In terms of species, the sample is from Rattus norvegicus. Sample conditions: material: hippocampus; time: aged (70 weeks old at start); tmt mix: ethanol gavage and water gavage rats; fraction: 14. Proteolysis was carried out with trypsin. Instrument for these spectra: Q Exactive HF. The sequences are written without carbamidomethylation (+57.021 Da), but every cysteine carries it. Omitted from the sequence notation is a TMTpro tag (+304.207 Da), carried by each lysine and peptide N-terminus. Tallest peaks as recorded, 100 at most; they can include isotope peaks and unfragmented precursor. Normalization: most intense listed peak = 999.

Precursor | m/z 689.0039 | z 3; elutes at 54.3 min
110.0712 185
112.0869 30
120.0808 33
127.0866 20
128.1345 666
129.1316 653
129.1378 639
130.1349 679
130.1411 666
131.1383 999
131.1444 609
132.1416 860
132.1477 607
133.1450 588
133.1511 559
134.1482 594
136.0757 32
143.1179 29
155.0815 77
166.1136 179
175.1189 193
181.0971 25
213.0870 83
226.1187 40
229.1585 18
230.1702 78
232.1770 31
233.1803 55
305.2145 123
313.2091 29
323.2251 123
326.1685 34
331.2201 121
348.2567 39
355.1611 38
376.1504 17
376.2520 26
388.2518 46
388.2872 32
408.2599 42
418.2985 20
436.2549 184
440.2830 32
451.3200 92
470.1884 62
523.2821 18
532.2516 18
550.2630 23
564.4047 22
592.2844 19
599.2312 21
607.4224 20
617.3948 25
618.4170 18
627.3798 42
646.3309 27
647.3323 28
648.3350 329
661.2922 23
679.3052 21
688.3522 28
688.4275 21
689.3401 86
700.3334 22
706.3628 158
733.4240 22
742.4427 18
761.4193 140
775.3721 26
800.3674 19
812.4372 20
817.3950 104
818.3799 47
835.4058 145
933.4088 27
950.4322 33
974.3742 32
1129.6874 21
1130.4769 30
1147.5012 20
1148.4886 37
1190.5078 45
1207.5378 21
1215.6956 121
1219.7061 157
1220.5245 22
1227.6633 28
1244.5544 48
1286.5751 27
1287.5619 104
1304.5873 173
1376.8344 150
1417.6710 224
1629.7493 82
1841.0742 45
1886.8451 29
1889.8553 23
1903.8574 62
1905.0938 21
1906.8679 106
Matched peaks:
175.1189,y1 +R
331.2201,y2 +R
166.1136,y2(2+)
706.3628,y5 +PYD
835.4058,y6 +E
950.4322,y7 +D
1207.5378,y10 +GAE
1304.5873,y11 +P
1417.6710,y12 +L
1629.7493,y14 +PD
436.2549,b1 +M
648.3350,b3 +PD
761.4193,b4 +L
313.2091,y2-H2O
592.2844,y4-NH3
817.3950,y6-H2O
818.3799,y6-NH3
933.4088,y7-NH3
1190.5078,y10-NH3
1286.5751,y11-H2O
1287.5619,y11-NH3
700.3334,y12-H2O(2+)
408.2599,a1
733.4240,a4
127.0866,PG-CO internal
155.0815,PG internal
213.0870,PD internal
226.1187,PGA internal
326.1685,PDL internal
355.1611,PGAE internal
376.1504,PYD internal
470.1884,PGAED internal
532.2516,PYDR internal
599.2312,PGAEDE internal
112.0869,imm. R-NH3
136.0757,imm. Y
305.2145,tag ion
128.1345,reporter
129.1316,reporter
129.1378,reporter
130.1349,reporter
130.1411,reporter
131.1383,reporter
131.1444,reporter
132.1416,reporter
132.1477,reporter
133.1450,reporter
133.1511,reporter
134.1482,reporter
Sequence: MPDLPGAEDEPYDRR
Reliability: very strong, 99%
Chemical formula: C82[13C]7H138N22[15N]2O30S | Precursor mass error: -0.4 ppm | Matched intensity: 83% | From protein: Kynurenine--oxoglutarate transaminase 1 (Kyat1, Q08415) | Location: 351-365 | Species: Rattus norvegicus